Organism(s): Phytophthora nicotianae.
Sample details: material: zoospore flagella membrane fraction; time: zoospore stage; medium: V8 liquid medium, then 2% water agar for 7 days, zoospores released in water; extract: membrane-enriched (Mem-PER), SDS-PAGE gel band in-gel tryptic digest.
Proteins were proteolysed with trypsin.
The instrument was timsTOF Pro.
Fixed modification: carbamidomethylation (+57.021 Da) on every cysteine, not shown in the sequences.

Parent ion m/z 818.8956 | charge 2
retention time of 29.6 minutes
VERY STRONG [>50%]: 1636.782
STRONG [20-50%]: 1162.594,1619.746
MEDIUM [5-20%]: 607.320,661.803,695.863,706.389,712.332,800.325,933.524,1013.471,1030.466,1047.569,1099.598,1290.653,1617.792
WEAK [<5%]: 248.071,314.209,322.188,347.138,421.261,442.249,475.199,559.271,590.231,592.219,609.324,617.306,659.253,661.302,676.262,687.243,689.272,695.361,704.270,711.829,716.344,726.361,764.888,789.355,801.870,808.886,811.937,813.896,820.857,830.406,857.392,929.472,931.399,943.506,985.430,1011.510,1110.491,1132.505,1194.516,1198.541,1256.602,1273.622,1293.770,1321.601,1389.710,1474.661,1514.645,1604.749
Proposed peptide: SCVQDNINVGEVFR, 99%
PTMs: only the fixed ones
Chemical formula: C68H109N21O24S
Intensity explained: 58%
Bond coverage: 9 of 13
Order taken from the database: S1-C2, I7-N8, G10-E11, F13-R14
Explained peaks: b2+ (248.071); y2+ (322.188); b3+ (347.138); y3+ (421.261); b4+ (475.199); b5+ (590.231); y5+ (607.320); b6-NH3+ (687.243); y12++ (695.361); b6+ (704.270); y6+ (706.389); b7-NH3+ (800.325); b8+ (931.399); y8+ (933.524); b9+ (1030.466); y9+ (1047.569); y10+ (1162.594); y11-NH3+ (1273.622); y11+ (1290.653); y12+ (1389.710); precursor+ (1636.782)